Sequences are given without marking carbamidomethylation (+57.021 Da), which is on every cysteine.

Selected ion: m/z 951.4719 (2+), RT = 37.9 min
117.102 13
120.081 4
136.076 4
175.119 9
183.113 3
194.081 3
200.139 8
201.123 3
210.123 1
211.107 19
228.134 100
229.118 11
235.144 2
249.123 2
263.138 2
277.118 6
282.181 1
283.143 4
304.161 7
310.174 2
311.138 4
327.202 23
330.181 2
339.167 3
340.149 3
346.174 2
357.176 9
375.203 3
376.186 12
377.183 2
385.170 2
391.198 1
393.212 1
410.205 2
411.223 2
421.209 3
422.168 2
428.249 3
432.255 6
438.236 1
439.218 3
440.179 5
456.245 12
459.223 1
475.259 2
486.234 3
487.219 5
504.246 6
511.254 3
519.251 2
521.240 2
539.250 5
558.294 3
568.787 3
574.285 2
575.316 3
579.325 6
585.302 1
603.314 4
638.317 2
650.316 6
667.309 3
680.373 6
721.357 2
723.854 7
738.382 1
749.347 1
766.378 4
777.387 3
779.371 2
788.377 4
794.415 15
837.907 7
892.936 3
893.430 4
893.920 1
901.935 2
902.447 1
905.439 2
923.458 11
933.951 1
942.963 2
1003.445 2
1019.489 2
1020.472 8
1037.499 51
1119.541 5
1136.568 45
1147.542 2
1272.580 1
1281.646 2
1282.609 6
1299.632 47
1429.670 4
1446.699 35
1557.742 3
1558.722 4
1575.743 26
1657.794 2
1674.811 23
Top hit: VQVEFYVNENTFKER
ID confidence: confident, 99%
PTMs: none
Chemical formula: C86H128N22O27
Monoisotopic mass: 1900.9319 Da
Precursor error: -1.4 ppm
Intensity explained: 89%
Explained peaks: 175.119 -> y1+, 304.161 -> y2+, 432.255 -> y3+, 579.325 -> y4+, 680.373 -> y5+, 794.415 -> y6+, 923.458 -> y7+, 1037.499 -> y8+, 519.251 -> y8++, 1136.568 -> y9+, 568.787 -> y9++, 1299.632 -> y10+, 650.316 -> y10++, 1446.699 -> y11+, 723.854 -> y11++, 1575.743 -> y12+, 788.377 -> y12++, 1674.811 -> y13+, 837.907 -> y13++, 901.935 -> y14++, 228.134 -> b2+, 327.202 -> b3+, 456.245 -> b4+, 603.314 -> b5+, 766.378 -> b6+, 777.387 -> y6-NH3+, 905.439 -> y7-H2O+, 1019.489 -> y8-H2O+, 1020.472 -> y8-NH3+, 1119.541 -> y9-NH3+, 1282.609 -> y10-NH3+, 1429.670 -> y11-NH3+, 1557.742 -> y12-H2O+, 1558.722 -> y12-NH3+, 779.371 -> y12-H2O++, 1657.794 -> y13-NH3+, 892.936 -> y14-H2O++, 893.430 -> y14-NH3++, 210.123 -> b2-H2O+, 211.107 -> b2-NH3+, 310.174 -> b3-NH3+, 438.236 -> b4-H2O+, 439.218 -> b4-NH3+, 585.302 -> b5-H2O+, 749.347 -> b6-NH3+, 200.139 -> a2+, 428.249 -> a4+, 575.316 -> a5+, 738.382 -> a6+, 942.963 -> precursor-NH3++, 201.123 -> internal-VE-CO, 229.118 -> internal-VE, 235.144 -> internal-YV-CO, 249.123 -> internal-TF, 263.138 -> internal-YV, 277.118 -> internal-EF, 283.143 -> internal-FY-CO, 311.138 -> internal-FY, 339.167 -> internal-QVE-H2O, 357.176 -> internal-QVE, 376.186 -> internal-VEF, 377.183 -> internal-YVN, 410.205 -> internal-FYV, 422.168 -> internal-EFY-H2O, 440.179 -> internal-EFY, 504.246 -> internal-QVEF, 539.250 -> internal-VEFY, 120.081 -> Imm-F, 136.076 -> Imm-Y

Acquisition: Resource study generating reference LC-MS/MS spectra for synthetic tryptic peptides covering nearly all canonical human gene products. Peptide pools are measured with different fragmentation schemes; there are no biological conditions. Experimental condition: run type: standard. These are HCD spectra. Material: synthetic peptides.